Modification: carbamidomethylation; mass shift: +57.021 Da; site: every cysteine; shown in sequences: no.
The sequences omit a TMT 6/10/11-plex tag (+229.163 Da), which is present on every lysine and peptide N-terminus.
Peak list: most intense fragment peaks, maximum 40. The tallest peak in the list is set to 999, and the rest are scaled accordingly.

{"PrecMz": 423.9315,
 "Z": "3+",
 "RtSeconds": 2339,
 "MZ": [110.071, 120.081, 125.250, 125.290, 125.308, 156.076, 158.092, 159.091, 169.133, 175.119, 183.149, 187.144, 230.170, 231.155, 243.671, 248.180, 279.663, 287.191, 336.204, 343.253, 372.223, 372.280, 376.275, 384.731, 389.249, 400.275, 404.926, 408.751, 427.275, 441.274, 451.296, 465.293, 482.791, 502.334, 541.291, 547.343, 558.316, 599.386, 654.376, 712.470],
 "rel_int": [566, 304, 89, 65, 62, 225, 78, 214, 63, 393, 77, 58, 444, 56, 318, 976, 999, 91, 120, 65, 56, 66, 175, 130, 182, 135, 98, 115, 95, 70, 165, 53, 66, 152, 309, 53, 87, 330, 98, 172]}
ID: RGDLPITIR
Estimated confidence: 99%
Modifications: only the fixed ones | Formula: C53[13C]4H101N16[15N]O15 | Precursor mass error: -3.2 ppm | Protein: Myosin-9 (myh9b, A0A8C5AF07) | Position in protein: 1937-1945 | Neutral mass: 1268.773 Da | Order not shown by the fragments: R1-D3, T7-I8
Peak assignments:
279.663 b3(2+)
230.170 intact tag
175.119 y1
599.386 y5
541.291 b3-NH3
389.249 y3
712.470 y6
502.334 y4
384.731 b5(2+)
336.204 b4(2+)
654.376 b4-NH3
558.316 b3
158.092 y1-NH3
441.274 b6(2+)
482.791 b7-H2O(2+)
372.223 y3-NH3

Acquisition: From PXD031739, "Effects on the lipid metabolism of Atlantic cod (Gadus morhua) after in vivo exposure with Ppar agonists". The analysed material came from Gadus morhua. Sample details: material: liver. Proteins were subjected to digestion with trypsin. Spectra were recorded on Q Exactive using HCD fragmentation.